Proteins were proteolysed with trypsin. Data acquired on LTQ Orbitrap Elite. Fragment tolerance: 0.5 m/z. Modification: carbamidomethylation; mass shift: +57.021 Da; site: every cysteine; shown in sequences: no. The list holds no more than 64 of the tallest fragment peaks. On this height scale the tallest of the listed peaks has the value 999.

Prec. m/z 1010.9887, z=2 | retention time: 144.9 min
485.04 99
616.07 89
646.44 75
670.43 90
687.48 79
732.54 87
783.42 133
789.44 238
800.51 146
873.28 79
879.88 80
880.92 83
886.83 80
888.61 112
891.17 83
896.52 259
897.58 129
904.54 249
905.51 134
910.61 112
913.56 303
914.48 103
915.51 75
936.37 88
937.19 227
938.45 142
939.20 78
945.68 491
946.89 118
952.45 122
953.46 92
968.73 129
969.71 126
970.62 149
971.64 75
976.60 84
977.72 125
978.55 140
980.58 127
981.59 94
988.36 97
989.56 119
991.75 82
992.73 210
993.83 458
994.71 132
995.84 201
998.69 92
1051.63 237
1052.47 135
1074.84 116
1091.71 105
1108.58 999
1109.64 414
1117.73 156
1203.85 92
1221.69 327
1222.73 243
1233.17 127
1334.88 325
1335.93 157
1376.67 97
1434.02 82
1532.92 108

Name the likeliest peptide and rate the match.
ACNLEVILGFDGSRDQNI (0.99)

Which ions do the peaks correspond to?
y6+	732.54
y7+	789.44
y8+	904.54
y9+	1051.63
y10+	1108.58
y11+	1221.69
y12+	1334.88
b6+	687.48
b7+	800.51
b8+	913.56
b9+	970.62
b10+	1117.73
b13+	1376.67
b14+	1532.92
b17++	945.68
b6-NH3+	670.43
b7-NH3+	783.42
b8-NH3+	896.52
b8-NH3+ M+1	897.58
y8+ M+1	905.51
b8+ M+1	914.48
b9+ M+1	971.64
y9+ M+1	1052.47
y10+ M+1	1109.64
y11+ M+1	1222.73
y12+ M+1	1335.93